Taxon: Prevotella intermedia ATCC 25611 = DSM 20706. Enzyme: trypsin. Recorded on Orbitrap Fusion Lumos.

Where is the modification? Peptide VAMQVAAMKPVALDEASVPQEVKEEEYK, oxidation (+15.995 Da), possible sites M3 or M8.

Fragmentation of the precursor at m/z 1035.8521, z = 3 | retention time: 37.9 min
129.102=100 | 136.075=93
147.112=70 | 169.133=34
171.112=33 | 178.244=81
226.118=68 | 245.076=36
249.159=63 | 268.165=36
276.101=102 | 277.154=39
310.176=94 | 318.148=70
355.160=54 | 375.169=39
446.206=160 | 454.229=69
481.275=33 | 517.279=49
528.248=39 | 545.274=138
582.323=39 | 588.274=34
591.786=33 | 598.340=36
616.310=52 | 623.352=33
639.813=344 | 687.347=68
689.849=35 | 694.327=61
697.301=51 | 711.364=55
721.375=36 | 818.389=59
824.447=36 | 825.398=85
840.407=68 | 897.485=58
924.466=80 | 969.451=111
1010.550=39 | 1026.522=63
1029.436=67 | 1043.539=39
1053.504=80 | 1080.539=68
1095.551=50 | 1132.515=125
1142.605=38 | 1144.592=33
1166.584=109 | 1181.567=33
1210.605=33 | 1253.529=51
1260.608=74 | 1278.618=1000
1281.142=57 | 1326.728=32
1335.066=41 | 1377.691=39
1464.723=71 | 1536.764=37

The modification is assigned to M3: VAM(ox)QVAAMKPVALDEASVPQEVKEEEYK. The ion evidence from b3 at 318.148, b4 at 446.206 and b5 at 545.274 matches a modified M3 and not a modification on M8.

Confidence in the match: confident
Peak identities:
129.102	y1-H2O
136.075	Imm-Y
147.112	y1
171.112	b2
226.118	PQ internal
245.076	DE internal
268.165	PVA internal
276.101	M(ox)Q internal
310.176	y2
318.148	b3
355.160	PQE internal
375.169	M(ox)QV internal
446.206	b4
454.229	VPQE internal
481.275	b5-CH4SO
517.279	a5
528.248	b5-NH3
545.274	b5
582.323	PQEVK internal
616.310	b6
623.352	b7-CH4SO
639.813	y10++
687.347	b7
697.301	y5
711.364	PQEVKE internal
721.375	b14++
818.389	b8
825.398	y6
924.466	y7
1043.539	b10
1053.504	y8
1080.539	y19++
1142.605	b11
1144.592	y20++
1181.567	y9
1260.608	y10-H2O
1278.618	y10
1281.142	y23++
1326.728	b13
1377.691	y11
1464.723	y12